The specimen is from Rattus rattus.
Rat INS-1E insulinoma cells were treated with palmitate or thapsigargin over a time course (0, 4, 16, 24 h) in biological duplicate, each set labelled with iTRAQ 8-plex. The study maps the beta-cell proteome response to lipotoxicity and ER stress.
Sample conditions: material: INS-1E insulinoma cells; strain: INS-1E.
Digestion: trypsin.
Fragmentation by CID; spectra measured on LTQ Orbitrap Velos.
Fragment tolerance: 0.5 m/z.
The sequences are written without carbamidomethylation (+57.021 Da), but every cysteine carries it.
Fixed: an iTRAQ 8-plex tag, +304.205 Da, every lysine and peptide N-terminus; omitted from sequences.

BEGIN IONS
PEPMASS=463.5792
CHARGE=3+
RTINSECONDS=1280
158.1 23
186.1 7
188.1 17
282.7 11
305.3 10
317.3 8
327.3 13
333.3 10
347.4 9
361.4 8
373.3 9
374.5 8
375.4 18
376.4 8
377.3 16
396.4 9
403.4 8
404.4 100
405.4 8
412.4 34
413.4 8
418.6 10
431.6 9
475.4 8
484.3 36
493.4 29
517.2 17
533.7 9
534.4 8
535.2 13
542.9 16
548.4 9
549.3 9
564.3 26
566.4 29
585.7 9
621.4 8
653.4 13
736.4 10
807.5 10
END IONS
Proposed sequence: VCGDSDK - 0.95
Elemental formula: C43[13C]14H97N15[15N]2O20S
Error: -5.0 ppm
Matched intensity: 52%
Bond coverage: 5 of 6
Observed mass: 1387.716 Da
Residues the ladder does not order: D6-K7
Fragment matches: [(404.4, "b1"), (484.3, "y6-H2O++"), (412.4, "b5++"), (493.4, "y6++"), (566.4, "y2"), (564.3, "b2"), (653.4, "y3"), (327.3, "y3++"), (736.4, "b4"), (548.4, "y2-H2O"), (405.4, "b1 isotope"), (621.4, "b3"), (403.4, "b5-H2O++")]